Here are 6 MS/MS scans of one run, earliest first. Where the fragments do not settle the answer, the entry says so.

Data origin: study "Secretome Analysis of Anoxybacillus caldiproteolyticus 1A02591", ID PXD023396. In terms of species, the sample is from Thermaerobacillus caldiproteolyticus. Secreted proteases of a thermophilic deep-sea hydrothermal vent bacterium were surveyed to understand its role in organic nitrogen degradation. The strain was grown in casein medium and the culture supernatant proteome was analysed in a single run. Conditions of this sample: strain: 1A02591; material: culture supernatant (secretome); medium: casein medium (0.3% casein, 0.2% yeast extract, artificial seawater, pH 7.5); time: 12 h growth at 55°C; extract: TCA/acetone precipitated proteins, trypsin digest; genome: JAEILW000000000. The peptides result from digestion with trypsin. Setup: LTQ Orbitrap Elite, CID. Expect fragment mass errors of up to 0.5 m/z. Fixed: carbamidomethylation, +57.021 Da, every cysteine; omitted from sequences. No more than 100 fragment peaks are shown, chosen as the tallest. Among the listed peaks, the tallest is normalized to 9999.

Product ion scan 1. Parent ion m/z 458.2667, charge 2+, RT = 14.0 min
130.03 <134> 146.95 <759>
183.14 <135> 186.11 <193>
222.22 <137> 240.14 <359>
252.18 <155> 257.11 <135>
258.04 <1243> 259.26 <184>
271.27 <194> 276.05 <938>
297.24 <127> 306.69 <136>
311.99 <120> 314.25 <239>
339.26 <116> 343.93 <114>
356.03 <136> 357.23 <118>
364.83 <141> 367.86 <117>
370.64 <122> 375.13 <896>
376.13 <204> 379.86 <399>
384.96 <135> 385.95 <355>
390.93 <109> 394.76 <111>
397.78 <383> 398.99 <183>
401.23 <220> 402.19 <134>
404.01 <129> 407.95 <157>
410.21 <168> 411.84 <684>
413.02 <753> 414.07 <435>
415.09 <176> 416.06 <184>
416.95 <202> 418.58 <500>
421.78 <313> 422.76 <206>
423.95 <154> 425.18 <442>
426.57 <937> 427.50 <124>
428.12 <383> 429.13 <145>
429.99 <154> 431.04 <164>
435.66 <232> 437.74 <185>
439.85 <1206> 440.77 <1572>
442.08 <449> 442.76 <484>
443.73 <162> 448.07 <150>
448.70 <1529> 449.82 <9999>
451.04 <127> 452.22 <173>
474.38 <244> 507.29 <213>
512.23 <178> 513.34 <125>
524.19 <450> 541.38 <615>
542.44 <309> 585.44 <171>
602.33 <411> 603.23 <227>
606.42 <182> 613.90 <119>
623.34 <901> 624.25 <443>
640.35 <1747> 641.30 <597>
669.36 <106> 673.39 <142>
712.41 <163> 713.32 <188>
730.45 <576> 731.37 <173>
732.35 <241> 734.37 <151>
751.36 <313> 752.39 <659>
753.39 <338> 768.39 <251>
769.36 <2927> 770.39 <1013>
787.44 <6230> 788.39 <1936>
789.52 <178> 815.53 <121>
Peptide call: KGQQVVEK
Est. probability: 0.99
Precursor error: +0.3 ppm
Intensity explained: 45%
Cleavages seen: 7 of 7
Peaks accounted for: 146.95 y1+, 258.04 y2-H2O+, 276.05 y2+, 314.25 b3+, 375.13 y3+, 376.13 y3+ M+1, 425.18 b4-NH3+, 442.08 b4+, 474.38 y4+, 524.19 b5-NH3+, 541.38 b5+, 602.33 y5+, 623.34 b6-NH3+, 624.25 b6-NH3+ M+1, 640.35 b6+, 641.30 b6+ M+1, 730.45 y6+, 731.37 y6+ M+1, 751.36 b7-H2O+, 752.39 b7-NH3+, 753.39 b7-NH3+ M+1, 769.36 b7+, 770.39 b7+ M+1, 787.44 y7+, 788.39 y7+ M+1

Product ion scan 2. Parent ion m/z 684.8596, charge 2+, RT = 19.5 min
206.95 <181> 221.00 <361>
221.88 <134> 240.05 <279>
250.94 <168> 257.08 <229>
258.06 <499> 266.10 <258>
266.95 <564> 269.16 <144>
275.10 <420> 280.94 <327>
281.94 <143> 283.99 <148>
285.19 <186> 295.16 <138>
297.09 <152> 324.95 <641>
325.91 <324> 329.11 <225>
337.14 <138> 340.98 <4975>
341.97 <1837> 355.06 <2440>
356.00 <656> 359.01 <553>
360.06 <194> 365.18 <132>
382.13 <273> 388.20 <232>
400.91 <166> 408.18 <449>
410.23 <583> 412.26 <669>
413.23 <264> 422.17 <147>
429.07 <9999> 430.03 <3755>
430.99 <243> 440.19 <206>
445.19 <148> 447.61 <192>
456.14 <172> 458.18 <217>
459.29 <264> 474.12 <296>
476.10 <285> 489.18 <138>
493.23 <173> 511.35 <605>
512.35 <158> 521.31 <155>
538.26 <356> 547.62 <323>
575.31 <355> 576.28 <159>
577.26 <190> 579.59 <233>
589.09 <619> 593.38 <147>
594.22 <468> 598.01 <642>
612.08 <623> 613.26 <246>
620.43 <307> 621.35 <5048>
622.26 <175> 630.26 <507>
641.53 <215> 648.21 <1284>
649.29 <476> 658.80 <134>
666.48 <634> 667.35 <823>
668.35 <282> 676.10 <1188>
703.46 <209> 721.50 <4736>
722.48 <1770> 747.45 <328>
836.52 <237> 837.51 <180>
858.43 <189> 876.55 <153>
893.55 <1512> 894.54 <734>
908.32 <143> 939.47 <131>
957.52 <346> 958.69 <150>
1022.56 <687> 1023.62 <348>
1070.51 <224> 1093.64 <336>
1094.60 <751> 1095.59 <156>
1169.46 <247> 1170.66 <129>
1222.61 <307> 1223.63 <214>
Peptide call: SSTAEGDPIVHKK
Est. probability: 0.99
Precursor error: +0.1 ppm
Intensity explained: 28%
Cleavages seen: 9 of 12
Peaks accounted for: 275.10 y2+, 329.11 b4-H2O+, 412.26 y3+, 413.23 y3+ M+1, 458.18 b5-H2O+, 511.35 y4+, 512.35 y4+ M+1, 630.26 b7-H2O+, 648.21 b7+, 649.29 b7+ M+1, 676.10 parent-H2O++, 703.46 y6-H2O+, 721.50 y6+, 722.48 y6+ M+1, 836.52 y7+, 893.55 y8+, 894.54 y8+ M+1, 957.52 b10+, 958.69 b10+ M+1, 1022.56 y9+, 1023.62 y9+ M+1, 1093.64 y10+, 1094.60 b11+, 1095.59 b11+ M+1, 1222.61 b12+, 1223.63 b12+ M+1

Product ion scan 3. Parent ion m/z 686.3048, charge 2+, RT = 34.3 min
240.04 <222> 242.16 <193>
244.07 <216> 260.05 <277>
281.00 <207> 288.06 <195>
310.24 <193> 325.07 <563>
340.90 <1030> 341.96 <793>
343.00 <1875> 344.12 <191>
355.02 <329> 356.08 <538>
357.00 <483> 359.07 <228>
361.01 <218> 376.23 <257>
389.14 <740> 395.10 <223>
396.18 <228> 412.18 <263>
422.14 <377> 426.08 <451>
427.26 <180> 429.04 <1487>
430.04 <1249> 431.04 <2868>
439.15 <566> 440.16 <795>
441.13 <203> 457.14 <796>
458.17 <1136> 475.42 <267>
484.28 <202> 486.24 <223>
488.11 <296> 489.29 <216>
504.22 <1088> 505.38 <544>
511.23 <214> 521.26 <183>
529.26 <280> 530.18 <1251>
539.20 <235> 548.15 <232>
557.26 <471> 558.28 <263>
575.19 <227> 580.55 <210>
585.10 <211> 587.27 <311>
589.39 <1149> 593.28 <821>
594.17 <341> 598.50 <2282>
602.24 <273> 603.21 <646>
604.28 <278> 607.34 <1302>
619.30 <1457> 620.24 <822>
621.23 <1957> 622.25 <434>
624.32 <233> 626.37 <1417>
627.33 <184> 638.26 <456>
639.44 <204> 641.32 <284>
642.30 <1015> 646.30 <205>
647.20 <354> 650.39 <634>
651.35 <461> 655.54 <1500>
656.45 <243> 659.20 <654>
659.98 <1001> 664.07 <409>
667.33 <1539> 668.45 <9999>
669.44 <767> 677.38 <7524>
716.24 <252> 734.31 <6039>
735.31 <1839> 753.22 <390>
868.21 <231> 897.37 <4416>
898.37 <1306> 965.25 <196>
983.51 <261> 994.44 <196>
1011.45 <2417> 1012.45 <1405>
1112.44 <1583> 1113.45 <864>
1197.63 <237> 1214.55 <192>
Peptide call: TGTTNYDDDTIR
Est. probability: 0.99
Precursor error: +0.0 ppm
Intensity explained: 44%
Cleavages seen: 8 of 11
Peaks accounted for: 242.16 b3-H2O+, 260.05 b3+, 343.00 b4-H2O+, 389.14 y3+, 457.14 b5-H2O+, 458.17 b5-NH3+, 486.24 y4-H2O+, 504.22 y4+, 602.24 y5-NH3+, 607.34 y10++, 619.30 y5+, 621.23 b6-NH3+, 622.25 b6-NH3+ M+1, 638.26 b6+, 639.44 b6+ M+1, 677.38 parent-H2O++, 716.24 y6-H2O+, 734.31 y6+, 753.22 b7+, 897.37 y7+, 898.37 y7+ M+1, 994.44 y8-NH3+, 1011.45 y8+, 1012.45 y8+ M+1, 1112.44 y9+, 1113.45 y9+ M+1

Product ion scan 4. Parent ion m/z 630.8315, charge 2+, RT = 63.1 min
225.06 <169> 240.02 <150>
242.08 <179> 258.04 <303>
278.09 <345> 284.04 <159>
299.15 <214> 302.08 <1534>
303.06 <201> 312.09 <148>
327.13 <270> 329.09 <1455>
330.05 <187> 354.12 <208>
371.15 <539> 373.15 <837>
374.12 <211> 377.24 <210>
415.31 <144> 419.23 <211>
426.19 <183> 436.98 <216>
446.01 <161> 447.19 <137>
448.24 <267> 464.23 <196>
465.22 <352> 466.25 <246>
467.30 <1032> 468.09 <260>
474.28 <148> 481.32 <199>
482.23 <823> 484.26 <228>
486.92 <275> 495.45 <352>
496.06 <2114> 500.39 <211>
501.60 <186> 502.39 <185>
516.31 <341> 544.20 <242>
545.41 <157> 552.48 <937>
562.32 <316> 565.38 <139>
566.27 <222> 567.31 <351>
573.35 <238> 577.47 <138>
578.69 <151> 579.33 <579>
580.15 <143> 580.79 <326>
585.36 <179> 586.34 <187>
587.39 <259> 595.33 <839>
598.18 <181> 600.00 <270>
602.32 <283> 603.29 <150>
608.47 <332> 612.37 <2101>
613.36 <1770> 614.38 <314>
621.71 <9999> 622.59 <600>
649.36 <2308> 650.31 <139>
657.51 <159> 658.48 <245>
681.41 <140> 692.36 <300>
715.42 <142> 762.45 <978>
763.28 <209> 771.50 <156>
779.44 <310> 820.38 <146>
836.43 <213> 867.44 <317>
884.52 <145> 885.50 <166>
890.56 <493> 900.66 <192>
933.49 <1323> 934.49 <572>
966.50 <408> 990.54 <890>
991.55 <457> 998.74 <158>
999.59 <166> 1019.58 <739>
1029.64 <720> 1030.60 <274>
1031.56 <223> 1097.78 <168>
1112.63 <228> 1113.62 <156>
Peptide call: QLEQLSNAVMK
Est. probability: 0.99
Precursor error: -4.7 ppm
Intensity explained: 42%
Cleavages seen: 8 of 10
Peaks accounted for: 278.09 y2+, 354.12 b3-NH3+, 371.15 b3+, 377.24 y3+, 448.24 y4+, 482.23 b4-NH3+, 562.32 y5+, 595.33 b5-NH3+, 612.37 b5+, 621.71 parent-H2O++, 649.36 y6+, 650.31 y6+ M+1, 762.45 y7+, 763.28 y7+ M+1, 867.44 b8-NH3+, 890.56 y8+, 966.50 b9-NH3+, 1019.58 y9+

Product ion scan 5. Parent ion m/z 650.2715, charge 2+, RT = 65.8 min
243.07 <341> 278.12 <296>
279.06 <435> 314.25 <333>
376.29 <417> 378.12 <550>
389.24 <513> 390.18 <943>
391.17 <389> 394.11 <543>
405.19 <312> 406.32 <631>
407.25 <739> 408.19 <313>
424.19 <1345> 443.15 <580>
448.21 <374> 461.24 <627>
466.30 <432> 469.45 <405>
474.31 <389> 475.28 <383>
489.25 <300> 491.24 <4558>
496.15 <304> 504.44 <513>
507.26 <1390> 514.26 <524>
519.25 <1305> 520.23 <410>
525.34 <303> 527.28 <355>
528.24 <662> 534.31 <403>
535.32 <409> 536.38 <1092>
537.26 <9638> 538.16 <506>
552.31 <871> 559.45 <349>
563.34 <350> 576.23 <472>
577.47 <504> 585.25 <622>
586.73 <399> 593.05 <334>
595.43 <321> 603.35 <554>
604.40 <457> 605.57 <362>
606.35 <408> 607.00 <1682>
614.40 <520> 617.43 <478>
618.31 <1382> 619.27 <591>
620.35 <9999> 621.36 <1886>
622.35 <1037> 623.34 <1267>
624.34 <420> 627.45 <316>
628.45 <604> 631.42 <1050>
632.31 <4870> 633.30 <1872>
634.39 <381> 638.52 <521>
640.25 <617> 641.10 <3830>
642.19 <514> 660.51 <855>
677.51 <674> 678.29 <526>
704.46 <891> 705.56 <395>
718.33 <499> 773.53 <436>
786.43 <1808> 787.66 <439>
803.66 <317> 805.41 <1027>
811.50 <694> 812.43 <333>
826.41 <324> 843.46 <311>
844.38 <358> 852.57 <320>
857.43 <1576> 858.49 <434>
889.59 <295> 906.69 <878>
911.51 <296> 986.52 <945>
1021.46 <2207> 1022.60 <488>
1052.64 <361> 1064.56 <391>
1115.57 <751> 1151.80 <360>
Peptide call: M[Oxidation]MDTSDEWIR
Est. probability: 0.80
Lower-ranked matches: MM[Oxidation]DTSDEWIR (confidence 0.05)
Same sequence; the site is what is uncertain.
Peaks accounted for under the best match: 279.06 b2+, 394.11 b3+, 474.31 y3+, 603.35 y4+, 641.10 parent-H2O++, 718.33 y5+, 805.41 y6+, 826.41 b7+, 906.69 y7+, 1021.46 y8+, 1022.60 y8+ M+1

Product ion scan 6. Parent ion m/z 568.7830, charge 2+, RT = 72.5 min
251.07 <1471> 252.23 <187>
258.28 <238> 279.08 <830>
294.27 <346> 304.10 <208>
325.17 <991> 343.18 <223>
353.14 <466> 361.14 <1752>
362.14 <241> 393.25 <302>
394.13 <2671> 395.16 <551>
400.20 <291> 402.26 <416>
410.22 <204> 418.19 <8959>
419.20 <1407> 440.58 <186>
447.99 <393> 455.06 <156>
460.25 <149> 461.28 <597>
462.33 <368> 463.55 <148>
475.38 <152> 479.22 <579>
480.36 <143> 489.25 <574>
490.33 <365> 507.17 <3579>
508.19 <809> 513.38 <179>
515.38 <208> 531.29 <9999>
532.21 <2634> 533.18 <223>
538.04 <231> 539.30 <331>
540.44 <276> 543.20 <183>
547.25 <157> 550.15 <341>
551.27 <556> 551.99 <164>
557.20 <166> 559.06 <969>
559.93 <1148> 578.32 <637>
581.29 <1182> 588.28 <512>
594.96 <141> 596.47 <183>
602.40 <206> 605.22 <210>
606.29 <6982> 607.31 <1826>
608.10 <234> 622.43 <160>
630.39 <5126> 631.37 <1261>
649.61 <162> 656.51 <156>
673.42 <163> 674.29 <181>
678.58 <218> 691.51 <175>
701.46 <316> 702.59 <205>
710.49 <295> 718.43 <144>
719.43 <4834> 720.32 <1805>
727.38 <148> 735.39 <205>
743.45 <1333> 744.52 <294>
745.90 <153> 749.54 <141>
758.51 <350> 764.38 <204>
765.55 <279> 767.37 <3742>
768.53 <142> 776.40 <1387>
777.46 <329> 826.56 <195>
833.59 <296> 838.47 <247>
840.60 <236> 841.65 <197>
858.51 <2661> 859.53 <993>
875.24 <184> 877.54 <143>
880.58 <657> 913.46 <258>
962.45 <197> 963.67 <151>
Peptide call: DYDLVIGGER
Est. probability: 0.99
Precursor error: +0.4 ppm
Intensity explained: 75%
Cleavages seen: 7 of 9
Peaks accounted for: 251.07 a2+, 279.08 b2+, 304.10 y2+, 343.18 y3-H2O+, 361.14 y3+, 362.14 y3+ M+1, 394.13 b3+, 395.16 b3+ M+1, 400.20 y4-H2O+, 418.19 y4+, 419.20 y4+ M+1, 479.22 a4+, 489.25 b4-H2O+, 507.17 b4+, 508.19 b4+ M+1, 531.29 y5+, 532.21 y5+ M+1, 559.93 parent-H2O++, 578.32 a5+, 588.28 b5-H2O+, 606.29 b5+, 607.31 b5+ M+1, 630.39 y6+, 631.37 y6+ M+1, 719.43 b6+, 720.32 b6+ M+1, 743.45 y7+, 744.52 y7+ M+1, 776.40 b7+, 777.46 b7+ M+1, 858.51 y8+, 859.53 y8+ M+1